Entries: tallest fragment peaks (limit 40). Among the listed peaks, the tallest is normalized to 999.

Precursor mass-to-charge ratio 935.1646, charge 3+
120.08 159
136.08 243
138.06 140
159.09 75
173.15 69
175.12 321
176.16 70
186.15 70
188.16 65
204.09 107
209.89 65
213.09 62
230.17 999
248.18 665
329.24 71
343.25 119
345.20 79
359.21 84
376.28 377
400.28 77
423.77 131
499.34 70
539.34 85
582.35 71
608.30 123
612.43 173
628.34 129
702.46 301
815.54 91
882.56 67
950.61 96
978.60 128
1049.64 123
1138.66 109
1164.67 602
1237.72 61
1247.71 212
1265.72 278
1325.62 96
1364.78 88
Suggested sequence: [TMT6plex]-K[TMT6plex]DLYANSVLSGGTTM[Oxidation]YPGIADR
Confidence: 90%
Calculated mass: 2802.4628 Da
Error: +3.3 ppm
Intensity explained: 36%
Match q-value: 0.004
Stretches of unproven order: K1-D2, S7-Y16, P17-D21
Fragment matches:
m/z 136.08: Imm-Y
m/z 175.12: y1
m/z 230.17: tag ion
m/z 582.35: b6^2
m/z 628.34: y6
m/z 702.46: b2
m/z 815.54: b3
m/z 950.61: a4
m/z 978.60: b4
m/z 1049.64: b5

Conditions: The sample: organism: Gammarus lacustris; material: whole body; mixed conditions: heat shock (24.6 °C, 24 h), control 6 °C before and after exposition, pooled reference. Digestion enzyme: trypsin. Recorded on Q Exactive. Multiply charged fragments may be listed at their singly charged m/z, since the data were charge-deconvoluted.